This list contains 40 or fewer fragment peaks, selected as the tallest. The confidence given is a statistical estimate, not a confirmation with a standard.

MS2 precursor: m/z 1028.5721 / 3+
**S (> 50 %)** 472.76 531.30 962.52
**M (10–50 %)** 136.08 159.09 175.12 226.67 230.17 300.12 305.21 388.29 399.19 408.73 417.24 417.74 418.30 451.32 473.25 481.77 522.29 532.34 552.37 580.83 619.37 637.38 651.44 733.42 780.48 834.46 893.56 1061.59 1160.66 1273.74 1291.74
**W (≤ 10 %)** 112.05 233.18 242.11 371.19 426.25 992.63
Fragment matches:
300.12	PSD internal
305.21	intact tag
399.19	PSDV internal
418.30	b1
451.32	y1
532.34	b2
552.37	y2
619.37	b3
637.38	y9-H2O++
651.44	y3
733.42	b4
780.48	y4
834.46	b5
893.56	y5
962.52	b6
992.63	y6
1061.59	b7
1160.66	b8
1273.74	b9
1291.74	y9
Likeliest peptide: [TMTpro]-LNSNTQVVLLSATM[Oxidation]PSDVLEVTK[TMTpro] (0.99)
Modifications: a TMTpro tag on the N-terminus, oxidation on M14 and a TMTpro tag on K23; Theoretical neutral mass: 3082.7081 Da; Error: -4.4 ppm; Intensity explained: 54%; Cleavages seen: 16 of 22; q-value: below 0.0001; Protein: Eukaryotic initiation factor 4A-I (EIF4A1, P60842); Protein positions: 203-225; Precursor neutral mass: 3082.694 Da

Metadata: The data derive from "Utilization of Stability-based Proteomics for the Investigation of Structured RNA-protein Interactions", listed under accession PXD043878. Organism: Homo sapiens. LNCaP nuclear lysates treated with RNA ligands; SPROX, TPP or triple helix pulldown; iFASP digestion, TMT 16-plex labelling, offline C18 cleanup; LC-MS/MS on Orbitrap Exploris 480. Digestion: trypsin. Instrument = Orbitrap Exploris 480; fragmentation = HCD.